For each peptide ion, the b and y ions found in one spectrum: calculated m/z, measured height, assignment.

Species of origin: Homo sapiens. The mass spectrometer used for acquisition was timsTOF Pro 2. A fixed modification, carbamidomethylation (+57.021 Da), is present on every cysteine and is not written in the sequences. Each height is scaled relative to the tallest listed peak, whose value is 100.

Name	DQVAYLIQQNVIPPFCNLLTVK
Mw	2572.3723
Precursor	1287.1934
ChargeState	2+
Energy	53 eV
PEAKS
[347.229,100.0] = y3
[244.093,93.3] = b2
[1188.645,74.9] = y10
[414.198,64.4] = b4
[690.346,59.5] = b6
[573.397,47.9] = y5
[577.262,47.2] = b5
[803.430,46.0] = b7
[1642.899,45.4] = y14
[1272.658,44.2] = b11
[687.440,41.7] = y6
[1301.729,38.0] = y11
[1091.592,36.2] = y9
[1173.590,34.4] = b10
[1059.547,28.8] = b9
[460.313,27.6] = y4
[1385.742,27.0] = b12
[1514.840,17.2] = y13
[931.488,12.3] = b8

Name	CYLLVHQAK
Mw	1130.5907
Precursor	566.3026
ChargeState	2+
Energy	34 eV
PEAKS
[582.336,100.0] = y5
[437.185,76.3] = b3
[346.208,71.1] = y3
[483.267,71.1] = y4
[550.269,65.9] = b4
[971.567,65.2] = y8
[808.504,54.8] = y7
[324.101,53.3] = b2
[695.420,32.6] = y6
[914.455,23.7] = b7

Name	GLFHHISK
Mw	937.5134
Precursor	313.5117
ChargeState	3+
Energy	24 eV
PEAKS
[311.177,100.0] = y5++
[347.229,83.3] = y3
[484.288,73.8] = y4
[234.145,68.3] = y2
[621.347,66.7] = y5
[384.711,22.2] = y6++

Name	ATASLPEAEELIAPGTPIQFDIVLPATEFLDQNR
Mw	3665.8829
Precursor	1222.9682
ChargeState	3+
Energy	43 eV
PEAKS
[1058.557,100.0] = y18++
[1221.637,76.0] = y22++
[1093.527,72.0] = y9
[532.247,71.0] = y4
[645.331,56.0] = y5
[758.412,54.0] = y13++
[792.400,42.0] = y6
[1393.721,41.0] = b14
[547.267,35.0] = y9++
[1225.631,20.0] = b12
[1190.580,12.0] = y10

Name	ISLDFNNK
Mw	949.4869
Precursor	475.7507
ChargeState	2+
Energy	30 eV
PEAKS
[750.378,100.0] = y6
[261.156,19.2] = y2
[637.294,15.2] = y5
[429.234,14.8] = b4
[690.346,9.8] = b6

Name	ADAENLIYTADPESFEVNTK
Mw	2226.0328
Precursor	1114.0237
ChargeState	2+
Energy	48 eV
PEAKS
[614.278,100.0] = b6
[501.194,84.3] = b5
[1050.510,79.1] = y9
[248.160,68.7] = y2
[1177.537,58.2] = b11
[1500.685,56.7] = y13
[727.362,50.0] = b7
[890.425,40.3] = b8
[1236.574,38.8] = y11
[1165.537,38.1] = y10
[1490.665,36.6] = b14
[1062.510,32.1] = b10
[1613.769,32.1] = y14
[1337.622,29.9] = y12
[824.415,25.4] = y7

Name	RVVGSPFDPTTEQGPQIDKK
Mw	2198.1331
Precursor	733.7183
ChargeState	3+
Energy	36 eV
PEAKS
[858.447,100.0] = b8
[671.354,81.7] = y12++
[736.362,72.1] = b14++
[528.777,63.5] = b10++
[390.235,58.2] = y3
[478.253,44.7] = b9++
[503.319,44.7] = y4
[743.420,40.4] = b7
[499.299,39.9] = b5
[622.828,39.9] = y11++
[1022.023,39.4] = y19++
[572.304,36.1] = y10++
[785.452,34.6] = y7
[355.245,32.2] = b3
[728.430,31.7] = y6
[913.510,30.8] = y8
[1286.638,24.0] = b12
[1341.701,22.6] = y12
[1042.553,20.7] = y9
[1143.600,19.2] = y10
[1456.728,17.8] = y13
[250.153,4.3] = b5++
[1056.547,4.3] = b10

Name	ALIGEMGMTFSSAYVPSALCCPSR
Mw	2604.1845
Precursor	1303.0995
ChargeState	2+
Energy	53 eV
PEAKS
[1047.471,100.0] = y9
[359.204,52.1] = y3
[904.427,50.9] = b9
[950.418,45.6] = y8
[803.379,41.4] = b8
[1146.539,39.1] = y10
[1138.527,37.3] = b11
[519.234,34.3] = y4
[863.386,34.3] = y7
[1296.596,34.3] = b13
[615.317,32.0] = b6
[1225.559,32.0] = b12
[1554.704,31.4] = y14
[1459.660,29.0] = b14
[1309.603,25.4] = y11
[679.265,24.3] = y5
[1467.672,23.1] = y13
[1051.495,13.6] = b10
[792.349,10.7] = y6
[1558.728,5.3] = b15

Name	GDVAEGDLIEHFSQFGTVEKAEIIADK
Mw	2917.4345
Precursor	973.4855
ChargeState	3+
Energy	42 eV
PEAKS
[818.433,100.0] = y15++
[1025.018,78.5] = y18++
[272.124,69.4] = b3
[951.947,62.5] = b18++
[472.204,61.1] = b5
[1288.648,52.8] = y23++
[644.252,46.5] = b7
[1216.678,46.5] = y11
[688.388,45.1] = y6
[1329.158,36.1] = b25++
[1324.166,35.4] = y24++
[757.336,34.7] = b8
[1224.126,34.0] = y22++
[1138.102,31.9] = y20++
[1273.700,28.5] = y12
[1016.562,27.1] = y9
[887.520,25.7] = y8
[1195.616,7.6] = y21++

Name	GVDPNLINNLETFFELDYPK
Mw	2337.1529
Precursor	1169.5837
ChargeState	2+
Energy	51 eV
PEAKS
[709.388,100.0] = b7
[911.451,75.0] = y7
[764.383,72.0] = y6
[937.474,57.0] = b9
[635.340,56.0] = y5
[1058.519,46.0] = y8
[1629.780,39.0] = y13
[596.304,28.0] = b6

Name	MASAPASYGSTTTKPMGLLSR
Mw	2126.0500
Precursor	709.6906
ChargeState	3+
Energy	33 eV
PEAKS
[883.959,100.0] = y17++
[962.993,47.6] = y19++
[290.117,33.1] = b3
[756.398,30.9] = y14++
[835.433,30.7] = y16++
[799.914,22.7] = y15++
[674.866,22.1] = y13++
[646.356,19.5] = y12++
[501.792,18.1] = y9++
[529.244,16.1] = b6
[361.154,15.5] = b4
[451.268,14.1] = y8++
[1348.725,12.2] = y13
[901.529,12.0] = y8
[773.434,11.8] = y7
[545.341,11.6] = y5
[919.477,11.6] = y18++
[998.512,11.2] = y20++
[1103.624,10.8] = y10
[1204.672,5.4] = y11
[1002.576,5.0] = y9
[1354.631,4.4] = b14

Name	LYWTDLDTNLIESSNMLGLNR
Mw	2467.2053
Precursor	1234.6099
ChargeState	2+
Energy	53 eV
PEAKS
[1008.467,100.0] = b8
[1235.594,84.0] = b10
[1348.678,50.0] = b11
[1460.753,37.7] = y13
[1233.626,36.8] = y11
[1346.710,20.8] = y12
[817.435,9.4] = y7

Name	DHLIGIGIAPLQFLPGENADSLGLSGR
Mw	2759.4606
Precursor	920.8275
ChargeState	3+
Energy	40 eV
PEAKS
[614.856,100.0] = b12++
[689.394,83.9] = y7
[1272.618,76.1] = y13
[890.509,68.6] = b9
[688.390,55.6] = b13++
[744.932,44.2] = b14++
[410.240,39.2] = b8++
[766.889,38.3] = y15++
[935.987,37.2] = y18++
[636.813,36.7] = y13++
[253.093,33.9] = b2
[971.505,31.9] = y19++
[494.285,31.7] = b10++
[649.367,31.7] = b6
[804.421,30.8] = y8
[706.388,30.3] = b7
[319.172,30.0] = y3
[602.362,28.3] = y6
[445.758,26.1] = b9++
[366.177,25.0] = b3
[693.355,24.7] = y14++
[479.261,23.3] = b4
[1254.695,22.5] = y25++
[979.031,21.4] = b19++
[819.472,20.3] = b8
[489.278,20.0] = y5
[821.969,18.9] = b16++
[1198.153,18.3] = y24++
[1100.646,17.8] = b11
[1165.113,16.1] = b23++
[793.459,15.6] = b15++
[987.562,15.6] = b10
[1385.702,14.4] = y14
[536.283,13.9] = b5
[432.257,12.8] = y4
[1036.544,12.5] = b20++
[1228.705,12.5] = b12
[1175.565,10.8] = y12
[875.458,10.3] = y9
[989.501,8.9] = y10
[1375.773,8.6] = b13
[1118.544,7.2] = y11
[1488.857,2.5] = b14